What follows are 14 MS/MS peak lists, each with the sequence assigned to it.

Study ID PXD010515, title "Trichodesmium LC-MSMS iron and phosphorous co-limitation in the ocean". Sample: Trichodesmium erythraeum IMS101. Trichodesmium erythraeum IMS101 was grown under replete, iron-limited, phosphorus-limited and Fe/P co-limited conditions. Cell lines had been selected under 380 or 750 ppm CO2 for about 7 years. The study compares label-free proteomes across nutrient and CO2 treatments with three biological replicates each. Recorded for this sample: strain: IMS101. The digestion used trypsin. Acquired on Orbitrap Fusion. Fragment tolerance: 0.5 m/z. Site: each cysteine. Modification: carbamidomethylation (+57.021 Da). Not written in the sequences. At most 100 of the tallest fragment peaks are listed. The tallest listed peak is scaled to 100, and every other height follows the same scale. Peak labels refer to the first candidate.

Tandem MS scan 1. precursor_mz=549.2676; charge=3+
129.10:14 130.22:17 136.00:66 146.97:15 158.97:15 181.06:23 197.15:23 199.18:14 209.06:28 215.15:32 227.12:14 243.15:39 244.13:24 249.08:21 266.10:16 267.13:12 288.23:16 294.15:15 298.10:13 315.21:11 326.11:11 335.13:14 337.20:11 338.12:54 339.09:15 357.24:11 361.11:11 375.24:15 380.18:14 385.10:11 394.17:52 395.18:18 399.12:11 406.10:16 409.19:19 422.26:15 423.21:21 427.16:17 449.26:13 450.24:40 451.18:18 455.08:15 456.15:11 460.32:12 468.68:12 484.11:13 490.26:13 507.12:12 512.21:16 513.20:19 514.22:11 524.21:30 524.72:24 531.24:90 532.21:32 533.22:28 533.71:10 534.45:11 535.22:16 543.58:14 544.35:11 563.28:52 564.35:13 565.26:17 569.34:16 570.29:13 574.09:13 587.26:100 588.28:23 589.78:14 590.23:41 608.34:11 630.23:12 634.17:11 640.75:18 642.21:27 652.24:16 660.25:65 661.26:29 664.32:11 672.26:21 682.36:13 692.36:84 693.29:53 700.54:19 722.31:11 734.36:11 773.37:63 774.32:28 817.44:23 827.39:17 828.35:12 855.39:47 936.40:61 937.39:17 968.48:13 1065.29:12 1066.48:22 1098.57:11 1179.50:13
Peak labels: 531.24 is y4, 692.36 is b6-H2O, 136.00 is immonium Y, 660.25 is y5, 773.37 is y6, 936.40 is y7, 338.12 is b3-NH3, 563.28 is b5-H2O, 394.17 is y3, 855.39 is b7-H2O, 590.23 is y9^2, 450.24 is b4-H2O, 532.21 is y4 isotope, 661.26 is y5 isotope, 209.06 is b2-NH3, 774.32 is y6 isotope, 513.20 is y4-H2O, 395.18 is y3 isotope, 937.39 is y7 isotope, 146.97 is y1, 129.10 is y1-H2O, 543.58 is precursor-H2O^3, 564.35 is b5-H2O isotope, 968.48 is b8-H2O, 468.68 is y7^2, 533.71 is y8^2
Sequence: QPEILEYLEHCSK
Estimated probability: 0.99
Other candidates: none close
PTMs: only the fixed ones

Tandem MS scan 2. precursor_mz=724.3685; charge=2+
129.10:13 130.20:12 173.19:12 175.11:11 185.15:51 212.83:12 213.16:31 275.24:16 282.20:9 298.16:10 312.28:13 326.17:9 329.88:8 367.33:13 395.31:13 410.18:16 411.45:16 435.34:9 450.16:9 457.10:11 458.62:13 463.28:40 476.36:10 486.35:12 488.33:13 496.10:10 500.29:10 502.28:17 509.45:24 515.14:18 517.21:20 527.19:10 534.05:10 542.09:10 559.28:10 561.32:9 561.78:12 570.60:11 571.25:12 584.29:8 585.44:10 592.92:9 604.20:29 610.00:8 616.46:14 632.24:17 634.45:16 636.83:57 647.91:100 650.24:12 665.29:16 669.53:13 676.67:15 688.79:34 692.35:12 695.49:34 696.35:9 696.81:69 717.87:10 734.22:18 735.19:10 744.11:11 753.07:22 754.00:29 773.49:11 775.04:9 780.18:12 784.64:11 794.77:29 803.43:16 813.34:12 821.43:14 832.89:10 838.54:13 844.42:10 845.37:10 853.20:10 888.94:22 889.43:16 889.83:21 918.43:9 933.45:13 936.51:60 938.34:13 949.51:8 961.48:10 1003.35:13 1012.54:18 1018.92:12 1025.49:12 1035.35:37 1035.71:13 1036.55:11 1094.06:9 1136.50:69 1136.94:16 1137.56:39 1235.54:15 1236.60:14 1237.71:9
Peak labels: 1136.50 is y10, 936.51 is y8, 185.15 is a2, 463.28 is y4, 1035.35 is y9, 213.16 is b2, 275.24 is y2, 1235.54 is y11, 821.43 is y7, 1236.60 is y11 isotope, 395.31 is b4-H2O, 312.28 is b3, 129.10 is y1-H2O, 692.35 is y6
Sequence: VLVTVDENDSTQK
Estimated probability: 0.99
Other candidates: none close
PTMs: none

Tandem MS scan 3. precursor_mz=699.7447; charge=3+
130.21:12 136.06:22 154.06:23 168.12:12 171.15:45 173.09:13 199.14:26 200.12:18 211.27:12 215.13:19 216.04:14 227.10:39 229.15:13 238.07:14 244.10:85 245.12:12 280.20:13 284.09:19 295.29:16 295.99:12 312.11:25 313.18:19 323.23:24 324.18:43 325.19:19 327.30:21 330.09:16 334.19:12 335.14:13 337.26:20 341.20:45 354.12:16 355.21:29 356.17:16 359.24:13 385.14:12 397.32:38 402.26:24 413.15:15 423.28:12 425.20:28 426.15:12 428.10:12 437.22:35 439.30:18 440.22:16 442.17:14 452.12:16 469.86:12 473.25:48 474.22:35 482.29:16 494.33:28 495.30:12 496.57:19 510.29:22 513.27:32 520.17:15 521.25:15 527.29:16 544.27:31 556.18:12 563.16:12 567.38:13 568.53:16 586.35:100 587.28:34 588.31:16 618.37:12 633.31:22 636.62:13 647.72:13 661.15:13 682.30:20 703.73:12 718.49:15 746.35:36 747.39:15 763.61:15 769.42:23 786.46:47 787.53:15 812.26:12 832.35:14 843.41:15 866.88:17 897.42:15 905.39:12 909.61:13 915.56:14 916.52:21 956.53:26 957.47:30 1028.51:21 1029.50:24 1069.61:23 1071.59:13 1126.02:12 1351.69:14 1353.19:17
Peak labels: 586.35 is y5, 244.10 is y2, 473.25 is y4, 786.46 is y7, 227.10 is b2, 746.35 is b7, 587.28 is y5 isotope, 355.21 is y3-NH3, 199.14 is a2, 956.53 is b9, 769.42 is y14^2 or y7-NH3, 1069.61 is b10, 136.06 is immonium Y, 1028.51 is y9, 284.09 is b3, 843.41 is b8, 747.39 is b7 isotope, 787.53 is y7 isotope, 915.56 is y8, 469.86 is b9-H2O^2
Sequence: LLGYLGEPILLESILTQPK
Estimated probability: 0.98
Other candidates: none close
PTMs: none

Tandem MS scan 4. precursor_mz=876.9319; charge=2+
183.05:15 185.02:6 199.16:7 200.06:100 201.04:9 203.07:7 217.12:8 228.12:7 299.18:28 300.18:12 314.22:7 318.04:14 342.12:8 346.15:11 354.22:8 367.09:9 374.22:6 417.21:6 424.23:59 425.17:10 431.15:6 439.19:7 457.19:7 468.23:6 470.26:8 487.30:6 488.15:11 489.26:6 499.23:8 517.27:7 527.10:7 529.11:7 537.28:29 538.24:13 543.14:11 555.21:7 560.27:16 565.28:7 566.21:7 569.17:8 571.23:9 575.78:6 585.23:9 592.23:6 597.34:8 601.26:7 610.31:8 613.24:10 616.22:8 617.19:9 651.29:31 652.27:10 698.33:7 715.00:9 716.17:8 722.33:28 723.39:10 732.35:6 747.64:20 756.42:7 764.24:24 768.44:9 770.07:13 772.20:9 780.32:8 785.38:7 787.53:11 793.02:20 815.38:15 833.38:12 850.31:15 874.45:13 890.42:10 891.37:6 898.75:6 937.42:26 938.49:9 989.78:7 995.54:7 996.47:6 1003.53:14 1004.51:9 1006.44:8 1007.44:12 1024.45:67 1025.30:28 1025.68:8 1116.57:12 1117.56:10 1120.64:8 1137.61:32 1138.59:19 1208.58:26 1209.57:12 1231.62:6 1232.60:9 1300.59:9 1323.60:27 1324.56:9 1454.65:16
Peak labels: 200.06 is b2, 1024.45 is y10, 424.23 is y4, 1137.61 is y11, 651.29 is y6, 537.28 is y5, 722.33 is y7, 1025.30 is y10 isotope, 299.18 is b3, 1323.60 is y13, 937.42 is y9, 1208.58 is y12, 1138.59 is y11 isotope, 1454.65 is y14, 183.05 is b2-NH3, 850.31 is y8, 538.24 is y5 isotope, 1007.44 is y10-NH3, 833.38 is y8-NH3, 1209.57 is y12 isotope, 723.39 is y7 isotope, 425.17 is y4 isotope, 652.27 is y6 isotope, 938.49 is y9 isotope, 1324.56 is y13 isotope, 367.09 is y3, 569.17 is y11^2, 616.22 is b6, 1006.44 is y10-H2O, 517.27 is a5, 527.10 is b5-H2O
Sequence: AQVMDALSSQANIGGYK
Estimated probability: 0.99
Other candidates: none close
PTMs: none

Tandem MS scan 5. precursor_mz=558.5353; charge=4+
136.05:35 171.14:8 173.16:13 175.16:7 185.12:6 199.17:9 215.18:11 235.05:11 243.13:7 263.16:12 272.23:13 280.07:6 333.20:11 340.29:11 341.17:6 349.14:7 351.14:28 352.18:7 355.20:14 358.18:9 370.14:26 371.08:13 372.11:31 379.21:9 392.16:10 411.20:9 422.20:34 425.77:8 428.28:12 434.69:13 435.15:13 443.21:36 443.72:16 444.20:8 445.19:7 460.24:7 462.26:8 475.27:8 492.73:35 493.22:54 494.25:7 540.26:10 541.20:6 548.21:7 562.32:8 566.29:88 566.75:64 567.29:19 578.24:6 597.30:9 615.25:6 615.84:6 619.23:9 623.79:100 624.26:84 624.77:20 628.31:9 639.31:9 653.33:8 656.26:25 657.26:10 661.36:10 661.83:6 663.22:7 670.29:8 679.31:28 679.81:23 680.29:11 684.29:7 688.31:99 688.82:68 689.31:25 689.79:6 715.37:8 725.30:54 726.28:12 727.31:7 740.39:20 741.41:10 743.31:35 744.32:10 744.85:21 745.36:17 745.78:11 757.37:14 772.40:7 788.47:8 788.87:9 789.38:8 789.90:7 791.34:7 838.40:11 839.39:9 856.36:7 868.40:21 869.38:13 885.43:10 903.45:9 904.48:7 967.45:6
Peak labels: 623.79 is y10^2, 688.31 is y11^2, 566.29 is y9^2, 725.30 is b7-H2O, 493.22 is b5 or b9^2, 443.21 is y7^2, 136.05 is immonium Y, 743.31 is b7, 422.20 is b4, 372.11 is b7^2, 351.14 is b3, 656.26 is b6, 744.85 is y12^2, 868.40 is y7-NH3, 740.39 is y6-NH3, 757.37 is y6, 272.23 is y2, 869.38 is y7-NH3 isotope, 428.28 is y3, 838.40 is b8-H2O or b15^2, 657.26 is b6 isotope, 885.43 is y7, 741.41 is y6-NH3 isotope, 744.32 is b7 isotope, 540.26 is y4-NH3, 788.87 is y13^2, 411.20 is y3-NH3, 639.31 is b6-NH3, 379.21 is y6^2, 715.37 is a7, 653.33 is y5-NH3, 670.29 is y5, 856.36 is b8, 352.18 is b3 isotope, 175.16 is y1, 772.40 is b14-H2O^2
Sequence: NVHAAYSLEDFVQSLERPR
Estimated probability: 0.99
Other candidates: none close
PTMs: none

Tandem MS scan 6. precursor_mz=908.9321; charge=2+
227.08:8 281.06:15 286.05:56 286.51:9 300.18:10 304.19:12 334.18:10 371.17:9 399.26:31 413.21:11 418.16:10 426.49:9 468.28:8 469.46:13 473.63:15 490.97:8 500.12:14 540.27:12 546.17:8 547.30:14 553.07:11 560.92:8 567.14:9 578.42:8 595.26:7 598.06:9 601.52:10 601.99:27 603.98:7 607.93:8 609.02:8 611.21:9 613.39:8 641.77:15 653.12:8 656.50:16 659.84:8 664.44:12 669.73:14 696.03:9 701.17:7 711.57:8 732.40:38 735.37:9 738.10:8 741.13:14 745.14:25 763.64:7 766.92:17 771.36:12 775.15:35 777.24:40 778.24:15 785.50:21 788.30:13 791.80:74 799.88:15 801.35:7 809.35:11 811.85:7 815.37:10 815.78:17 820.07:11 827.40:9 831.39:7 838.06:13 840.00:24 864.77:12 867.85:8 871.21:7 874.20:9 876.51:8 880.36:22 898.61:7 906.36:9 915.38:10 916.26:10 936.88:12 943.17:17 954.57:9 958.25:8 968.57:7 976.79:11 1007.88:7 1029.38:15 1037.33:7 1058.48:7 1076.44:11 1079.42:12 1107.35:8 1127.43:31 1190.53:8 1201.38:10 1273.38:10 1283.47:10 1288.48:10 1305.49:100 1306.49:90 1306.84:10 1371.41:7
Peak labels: 1305.49 is y11, 1306.49 is y11 isotope, 286.05 is b3, 399.26 is b4, 880.36 is y15^2, 304.19 is y2, 1288.48 is y11-NH3, 906.36 is y7, 371.17 is a4, 1107.35 is y9
Sequence: GEVLIPTNSQSEEEER
Estimated probability: 0.99
Other candidates: none close
PTMs: none

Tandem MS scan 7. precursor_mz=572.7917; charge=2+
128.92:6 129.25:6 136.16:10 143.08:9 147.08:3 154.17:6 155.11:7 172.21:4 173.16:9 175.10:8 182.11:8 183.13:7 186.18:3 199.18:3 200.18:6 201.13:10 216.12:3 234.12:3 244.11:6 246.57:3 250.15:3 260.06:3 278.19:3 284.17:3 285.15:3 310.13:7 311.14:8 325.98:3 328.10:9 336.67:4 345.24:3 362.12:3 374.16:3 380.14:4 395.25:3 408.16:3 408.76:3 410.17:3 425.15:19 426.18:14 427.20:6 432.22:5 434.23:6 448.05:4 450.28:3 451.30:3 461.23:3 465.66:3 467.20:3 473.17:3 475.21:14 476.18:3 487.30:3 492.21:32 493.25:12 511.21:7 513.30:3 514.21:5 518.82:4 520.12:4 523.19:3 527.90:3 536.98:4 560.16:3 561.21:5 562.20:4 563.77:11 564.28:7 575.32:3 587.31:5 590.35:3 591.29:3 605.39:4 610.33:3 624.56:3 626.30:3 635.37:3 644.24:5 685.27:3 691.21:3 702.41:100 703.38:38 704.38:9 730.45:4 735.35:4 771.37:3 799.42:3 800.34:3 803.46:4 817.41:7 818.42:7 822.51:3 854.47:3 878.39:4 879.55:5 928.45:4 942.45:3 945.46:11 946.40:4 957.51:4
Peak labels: 702.41 is y6, 703.38 is y6 isotope, 492.21 is y4, 425.15 is b4-H2O, 475.21 is y4-NH3, 493.25 is y4 isotope, 563.77 is precursor-H2O^2, 945.46 is y8, 136.16 is immonium Y, 328.10 is b3, 175.10 is y1, 311.14 is b3-NH3, 182.11 is b2-H2O, 817.41 is y7, 310.13 is b3-H2O, 200.18 is b2, 605.39 is y5, 928.45 is y8-NH3, 946.40 is y8 isotope, 800.34 is y7-NH3, 395.25 is y3, 523.19 is b5-NH3, 476.18 is y4-NH3 isotope, 635.37 is b6-H2O, 799.42 is y7-H2O
Sequence: QAQDPLPGYR
Estimated probability: 0.99
Other candidates: none close
PTMs: none

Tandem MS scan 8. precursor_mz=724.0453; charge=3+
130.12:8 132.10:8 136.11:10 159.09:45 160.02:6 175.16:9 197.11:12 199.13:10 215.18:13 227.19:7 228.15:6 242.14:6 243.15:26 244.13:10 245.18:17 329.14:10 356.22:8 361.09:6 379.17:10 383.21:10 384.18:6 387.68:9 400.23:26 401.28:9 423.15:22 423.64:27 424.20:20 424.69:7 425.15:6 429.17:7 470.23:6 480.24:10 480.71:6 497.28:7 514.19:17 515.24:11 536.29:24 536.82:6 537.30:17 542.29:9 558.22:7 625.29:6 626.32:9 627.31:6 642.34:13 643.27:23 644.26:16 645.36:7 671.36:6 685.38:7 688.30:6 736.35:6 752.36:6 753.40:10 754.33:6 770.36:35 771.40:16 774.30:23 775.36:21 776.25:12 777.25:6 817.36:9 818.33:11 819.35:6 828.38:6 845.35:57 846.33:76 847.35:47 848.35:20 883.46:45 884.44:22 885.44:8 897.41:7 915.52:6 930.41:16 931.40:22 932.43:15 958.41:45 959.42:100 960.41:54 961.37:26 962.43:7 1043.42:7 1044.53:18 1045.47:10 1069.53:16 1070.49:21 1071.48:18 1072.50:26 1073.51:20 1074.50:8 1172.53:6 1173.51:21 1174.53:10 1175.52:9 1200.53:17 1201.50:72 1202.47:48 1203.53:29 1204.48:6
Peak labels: 159.09 is immonium W, 883.46 is y7, 770.36 is y6, 400.23 is y3, 884.44 is y7 isotope, 514.19 is y4, 1069.53 is y8, 771.40 is y6 isotope, 642.34 is y5, 199.13 is b2-NH3, 383.21 is y3-NH3, 753.40 is y6-NH3, 136.11 is immonium Y, 379.17 is b3, 175.16 is y1, 542.29 is b9-H2O^2, 401.28 is y3 isotope, 497.28 is y4-NH3, 685.38 is y10^2, 897.41 is b8-H2O, 558.22 is b5-NH3, 361.09 is b3-H2O, 671.36 is b6-NH3, 688.30 is b6, 754.33 is y6-NH3 isotope, 915.52 is b8, 752.36 is y6-H2O, 625.29 is y5-NH3
Sequence: QSYPVLLNWWLQQNPQR
Estimated probability: 0.90
Other candidates: none close
PTMs: none

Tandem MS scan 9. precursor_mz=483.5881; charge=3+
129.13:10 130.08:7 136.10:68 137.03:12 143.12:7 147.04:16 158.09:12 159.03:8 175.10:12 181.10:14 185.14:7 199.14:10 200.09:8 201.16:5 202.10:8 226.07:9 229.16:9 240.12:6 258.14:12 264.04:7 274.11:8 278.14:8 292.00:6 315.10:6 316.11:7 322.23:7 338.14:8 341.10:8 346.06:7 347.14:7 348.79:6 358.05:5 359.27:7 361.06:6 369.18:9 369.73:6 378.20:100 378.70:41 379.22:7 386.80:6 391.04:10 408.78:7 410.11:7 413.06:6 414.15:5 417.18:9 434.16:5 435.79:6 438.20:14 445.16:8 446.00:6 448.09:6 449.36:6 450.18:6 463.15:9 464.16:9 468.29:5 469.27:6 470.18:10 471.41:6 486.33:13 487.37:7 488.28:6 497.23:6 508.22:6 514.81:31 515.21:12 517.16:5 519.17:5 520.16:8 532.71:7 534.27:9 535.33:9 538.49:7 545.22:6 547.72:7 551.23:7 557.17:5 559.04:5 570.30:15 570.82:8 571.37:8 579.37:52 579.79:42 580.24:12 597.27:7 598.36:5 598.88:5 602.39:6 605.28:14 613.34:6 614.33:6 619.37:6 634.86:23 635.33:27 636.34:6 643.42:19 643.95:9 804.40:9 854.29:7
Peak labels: 378.20 is y6^2, 136.10 is immonium Y, 579.79 is y10^2, 514.81 is y9^2, 643.42 is y11^2, 486.33 is y4, 175.10 is y1, 158.09 is y1-NH3, 258.14 is y2-H2O, 274.11 is b2-H2O
Sequence: YQETGDIRPLTR
Estimated probability: 0.99
Other candidates: none close
PTMs: none

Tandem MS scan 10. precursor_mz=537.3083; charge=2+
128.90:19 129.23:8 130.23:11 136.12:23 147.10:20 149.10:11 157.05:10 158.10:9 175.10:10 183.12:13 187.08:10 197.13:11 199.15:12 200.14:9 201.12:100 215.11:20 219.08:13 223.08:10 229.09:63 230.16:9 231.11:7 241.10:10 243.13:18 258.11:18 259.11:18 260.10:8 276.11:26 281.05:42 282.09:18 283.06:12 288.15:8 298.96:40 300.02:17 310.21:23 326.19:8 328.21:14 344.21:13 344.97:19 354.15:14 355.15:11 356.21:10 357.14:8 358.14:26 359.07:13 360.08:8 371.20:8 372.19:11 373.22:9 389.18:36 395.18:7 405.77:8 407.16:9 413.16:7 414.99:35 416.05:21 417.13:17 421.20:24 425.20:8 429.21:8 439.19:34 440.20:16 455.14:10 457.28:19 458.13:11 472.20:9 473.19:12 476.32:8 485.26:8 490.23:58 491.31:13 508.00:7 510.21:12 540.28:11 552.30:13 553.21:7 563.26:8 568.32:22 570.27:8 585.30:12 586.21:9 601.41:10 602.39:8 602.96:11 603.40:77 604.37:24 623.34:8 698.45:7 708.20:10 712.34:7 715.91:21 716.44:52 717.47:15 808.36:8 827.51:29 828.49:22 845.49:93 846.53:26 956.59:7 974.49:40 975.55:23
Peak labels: 201.12 is a2, 845.49 is y7, 603.40 is y5, 229.09 is b2, 490.23 is y4, 716.44 is y6, 974.49 is y8, 389.18 is y3, 827.51 is y7-H2O, 276.11 is y2, 358.14 is b3, 846.53 is y7 isotope, 604.37 is y5 isotope, 975.55 is y8 isotope, 147.10 is y1, 258.11 is y2-H2O, 717.47 is y6 isotope, 491.31 is y4 isotope, 473.19 is y4-NH3, 585.30 is y5-H2O, 372.19 is y3-NH3, 472.20 is y4-H2O, 371.20 is y3-H2O, 698.45 is y6-H2O, 956.59 is y8-H2O
Sequence: VEEILTLEK
Estimated probability: 0.99
Other candidates: none close
PTMs: none

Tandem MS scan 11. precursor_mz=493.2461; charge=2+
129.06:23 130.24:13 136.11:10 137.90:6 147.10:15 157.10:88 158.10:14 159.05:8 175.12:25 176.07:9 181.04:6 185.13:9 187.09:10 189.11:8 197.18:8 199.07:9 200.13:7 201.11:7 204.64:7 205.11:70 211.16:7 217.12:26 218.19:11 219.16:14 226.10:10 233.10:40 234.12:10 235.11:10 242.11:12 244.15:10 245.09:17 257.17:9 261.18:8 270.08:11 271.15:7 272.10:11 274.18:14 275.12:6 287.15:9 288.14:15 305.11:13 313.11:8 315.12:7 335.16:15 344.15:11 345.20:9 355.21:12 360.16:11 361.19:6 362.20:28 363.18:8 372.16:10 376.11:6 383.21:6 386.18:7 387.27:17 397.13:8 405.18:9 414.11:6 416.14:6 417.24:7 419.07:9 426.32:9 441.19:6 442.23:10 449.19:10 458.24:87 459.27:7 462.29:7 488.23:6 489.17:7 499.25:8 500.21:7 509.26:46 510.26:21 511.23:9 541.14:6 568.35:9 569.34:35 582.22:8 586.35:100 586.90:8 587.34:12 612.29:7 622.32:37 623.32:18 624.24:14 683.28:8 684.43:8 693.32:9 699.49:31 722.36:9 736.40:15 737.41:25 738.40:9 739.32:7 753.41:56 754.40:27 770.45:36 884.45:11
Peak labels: 205.11 is a2, 753.41 is y7, 509.26 is y5, 233.10 is b2, 622.32 is y6, 362.20 is y4, 754.40 is y7 isotope, 129.06 is y1-H2O, 510.26 is y5 isotope, 623.32 is y6 isotope, 736.40 is y7-NH3, 147.10 is y1, 288.14 is y3-NH3, 305.11 is y3, 884.45 is y8, 344.15 is y4-H2O, 218.19 is y2, 287.15 is y3-H2O, 363.18 is y4 isotope, 201.11 is y2-NH3
Sequence: TMMLFGSAK
Estimated probability: 0.99
Other candidates: none close
PTMs: none

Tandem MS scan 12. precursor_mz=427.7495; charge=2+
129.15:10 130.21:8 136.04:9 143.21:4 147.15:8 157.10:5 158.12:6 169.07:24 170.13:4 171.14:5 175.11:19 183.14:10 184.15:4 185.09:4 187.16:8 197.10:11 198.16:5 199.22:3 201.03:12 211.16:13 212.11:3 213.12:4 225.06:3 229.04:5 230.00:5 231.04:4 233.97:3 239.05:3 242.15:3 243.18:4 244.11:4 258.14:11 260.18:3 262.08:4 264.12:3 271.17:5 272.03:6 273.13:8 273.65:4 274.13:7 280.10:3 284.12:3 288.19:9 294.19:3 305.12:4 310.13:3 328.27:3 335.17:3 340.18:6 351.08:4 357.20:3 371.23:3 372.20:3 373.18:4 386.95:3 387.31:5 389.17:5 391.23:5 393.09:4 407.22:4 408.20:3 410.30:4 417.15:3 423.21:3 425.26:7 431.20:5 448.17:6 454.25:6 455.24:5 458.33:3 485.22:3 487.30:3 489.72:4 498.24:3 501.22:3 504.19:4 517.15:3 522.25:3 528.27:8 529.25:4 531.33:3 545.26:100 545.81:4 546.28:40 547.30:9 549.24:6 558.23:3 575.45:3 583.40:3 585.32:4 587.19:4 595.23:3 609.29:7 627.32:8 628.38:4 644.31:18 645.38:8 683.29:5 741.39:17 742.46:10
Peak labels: 545.26 is y4, 175.11 is y1, 644.31 is y5, 741.39 is y6, 211.16 is b2, 183.14 is a2, 742.46 is y6 isotope, 288.19 is y2, 627.32 is y5-NH3, 273.13 is y4^2, 645.38 is y5 isotope, 528.27 is y4-NH3, 549.24 is b5-H2O, 158.12 is y1-NH3, 448.17 is y3, 271.17 is y2-NH3, 431.20 is y3-NH3, 157.10 is y1-H2O, 628.38 is y5-NH3 isotope, 407.22 is b4, 310.13 is b3
Sequence: LPVPCIR
Estimated probability: 0.99
Other candidates: none close
PTMs: only the fixed ones

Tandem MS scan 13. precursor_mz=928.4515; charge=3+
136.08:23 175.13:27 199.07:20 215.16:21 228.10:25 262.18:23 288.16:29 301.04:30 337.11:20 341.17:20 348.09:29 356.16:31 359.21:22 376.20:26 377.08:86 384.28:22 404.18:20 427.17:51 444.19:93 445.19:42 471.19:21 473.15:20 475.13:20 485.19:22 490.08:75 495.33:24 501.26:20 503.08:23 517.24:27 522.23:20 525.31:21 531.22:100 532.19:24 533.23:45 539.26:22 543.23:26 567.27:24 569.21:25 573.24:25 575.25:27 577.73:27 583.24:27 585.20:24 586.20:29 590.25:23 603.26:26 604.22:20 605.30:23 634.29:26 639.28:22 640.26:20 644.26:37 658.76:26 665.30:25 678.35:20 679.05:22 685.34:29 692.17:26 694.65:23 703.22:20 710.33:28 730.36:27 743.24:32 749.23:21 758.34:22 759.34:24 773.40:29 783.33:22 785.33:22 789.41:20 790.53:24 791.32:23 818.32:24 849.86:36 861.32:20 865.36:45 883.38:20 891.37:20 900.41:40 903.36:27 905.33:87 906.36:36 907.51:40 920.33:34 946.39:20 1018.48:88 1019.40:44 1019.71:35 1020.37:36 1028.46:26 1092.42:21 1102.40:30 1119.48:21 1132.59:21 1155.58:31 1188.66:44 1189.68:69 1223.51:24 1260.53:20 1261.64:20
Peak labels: 1018.48 is b21^2 or y19^2, 533.23 is y9^2, 644.26 is b7-H2O, 920.33 is b10, 903.36 is b19^2 or b10-NH3, 730.36 is y6-H2O, 175.13 is y1, 759.34 is b16^2, 359.21 is b4, 749.23 is b8, 215.16 is y2-NH3, 703.22 is b15^2, 473.15 is y4, 341.17 is b4-H2O
Sequence: ISASTSDSGNGGEIKINSSETFQLQGR
Estimated probability: 0.99
Other candidates: none close
PTMs: none

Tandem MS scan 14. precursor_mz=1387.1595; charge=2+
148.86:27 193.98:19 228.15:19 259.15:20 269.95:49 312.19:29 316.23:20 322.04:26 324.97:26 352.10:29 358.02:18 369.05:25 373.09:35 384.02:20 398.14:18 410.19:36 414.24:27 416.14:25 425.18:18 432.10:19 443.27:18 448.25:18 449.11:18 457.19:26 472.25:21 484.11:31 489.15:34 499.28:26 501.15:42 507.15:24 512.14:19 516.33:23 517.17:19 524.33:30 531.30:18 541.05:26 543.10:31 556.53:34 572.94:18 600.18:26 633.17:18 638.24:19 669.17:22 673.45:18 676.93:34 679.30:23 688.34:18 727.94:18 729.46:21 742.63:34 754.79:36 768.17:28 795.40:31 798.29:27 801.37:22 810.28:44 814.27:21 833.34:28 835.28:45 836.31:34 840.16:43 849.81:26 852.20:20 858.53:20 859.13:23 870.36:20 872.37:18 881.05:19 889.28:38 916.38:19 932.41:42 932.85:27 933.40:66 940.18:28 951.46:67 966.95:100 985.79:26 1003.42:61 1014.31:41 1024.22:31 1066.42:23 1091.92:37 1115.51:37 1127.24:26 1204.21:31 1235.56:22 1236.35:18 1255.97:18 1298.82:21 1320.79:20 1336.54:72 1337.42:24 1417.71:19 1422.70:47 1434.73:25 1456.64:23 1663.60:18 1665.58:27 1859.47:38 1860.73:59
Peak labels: 1336.54 is y10, 1003.42 is y8, 835.28 is y6, 932.41 is y7, 489.15 is y4, 414.24 is y3-H2O, 600.18 is b5, 1337.42 is y10 isotope, 801.37 is b7, 472.25 is y4-NH3, 259.15 is b2, 432.10 is y3, 358.02 is b3, 443.27 is a4, 1663.60 is y13
Sequence: EEVLESNIPVLVDFWAPWCGPCR
Estimated probability: 0.90
Other candidates: none close
PTMs: only the fixed ones